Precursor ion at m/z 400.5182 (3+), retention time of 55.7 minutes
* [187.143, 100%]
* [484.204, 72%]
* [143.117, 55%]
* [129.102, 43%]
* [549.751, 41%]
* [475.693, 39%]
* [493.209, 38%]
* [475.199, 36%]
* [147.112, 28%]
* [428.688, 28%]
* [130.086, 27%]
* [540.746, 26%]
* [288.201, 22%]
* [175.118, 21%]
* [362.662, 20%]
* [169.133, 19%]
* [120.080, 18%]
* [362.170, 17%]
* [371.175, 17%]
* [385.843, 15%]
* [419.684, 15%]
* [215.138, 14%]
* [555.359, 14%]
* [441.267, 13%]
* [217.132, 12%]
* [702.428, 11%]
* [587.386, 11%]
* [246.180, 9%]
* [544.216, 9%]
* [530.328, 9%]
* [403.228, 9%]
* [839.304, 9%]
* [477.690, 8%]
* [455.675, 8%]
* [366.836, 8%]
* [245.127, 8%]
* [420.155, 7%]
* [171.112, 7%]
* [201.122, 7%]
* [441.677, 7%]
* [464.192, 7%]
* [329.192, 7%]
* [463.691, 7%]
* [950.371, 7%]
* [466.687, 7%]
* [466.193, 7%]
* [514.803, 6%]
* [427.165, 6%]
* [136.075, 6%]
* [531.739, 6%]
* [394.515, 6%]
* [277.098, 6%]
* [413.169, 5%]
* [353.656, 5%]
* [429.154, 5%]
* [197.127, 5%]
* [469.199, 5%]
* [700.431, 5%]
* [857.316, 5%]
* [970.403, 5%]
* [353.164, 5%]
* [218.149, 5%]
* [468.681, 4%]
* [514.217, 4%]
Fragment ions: no ion series assigned
Match: unknown
Measured neutral mass: 1198.533 Da

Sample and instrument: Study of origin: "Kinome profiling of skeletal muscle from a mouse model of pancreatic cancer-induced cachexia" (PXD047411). Sample organism: Mus musculus. Sample conditions: strain: C57BL/6J; material: quadriceps muscle; extract: multiplexed kinase inhibitor bead enrichment. Digestion of the proteins employed trypsin. Instrument and fragmentation method: Q Exactive HF, HCD.